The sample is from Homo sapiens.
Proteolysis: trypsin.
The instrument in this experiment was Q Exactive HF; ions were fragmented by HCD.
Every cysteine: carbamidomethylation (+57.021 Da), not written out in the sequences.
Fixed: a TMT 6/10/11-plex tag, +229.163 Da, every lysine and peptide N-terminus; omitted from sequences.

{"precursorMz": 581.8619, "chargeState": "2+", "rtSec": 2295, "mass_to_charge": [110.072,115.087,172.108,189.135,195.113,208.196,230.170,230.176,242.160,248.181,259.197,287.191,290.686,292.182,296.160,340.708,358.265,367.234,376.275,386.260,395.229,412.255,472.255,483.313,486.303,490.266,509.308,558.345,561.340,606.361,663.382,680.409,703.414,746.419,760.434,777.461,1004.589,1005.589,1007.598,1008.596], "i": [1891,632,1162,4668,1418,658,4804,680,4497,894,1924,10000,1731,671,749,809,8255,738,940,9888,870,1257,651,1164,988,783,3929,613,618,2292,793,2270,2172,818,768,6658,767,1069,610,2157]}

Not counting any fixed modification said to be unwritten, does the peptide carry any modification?
Yes, the peptide bears methylation on R9.

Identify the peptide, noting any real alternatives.
GVPPPPTVR(me)
Estimated confidence: high
Other possibilities: n/a

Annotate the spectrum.
y1 189.135 | y4 486.303 | y5++ 292.182 | y6 680.409 | y6++ 340.708 | y7 777.461 | b1 287.191 | b2 386.260 | b3 483.313 | y1-NH3 172.108 | y6-NH3 663.382 | y7-NH3 760.434 | a1 259.197 | a2 358.265 | internal-PP 195.113 | internal-PPT 296.160 | internal-PPTV 395.229 | internal-PPPPT 490.266 | cleaved tag 230.170

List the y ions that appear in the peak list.
y1, y4, y5, y6 and y7.

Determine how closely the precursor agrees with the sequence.
The expected m/z is 581.8609, making the error +1.7 ppm.

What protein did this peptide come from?
KH domain-containing, RNA-binding, signal transduction-associated protein 1 (KHDRBS1, Q07666), residues 332 to 340.

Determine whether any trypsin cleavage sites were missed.
None.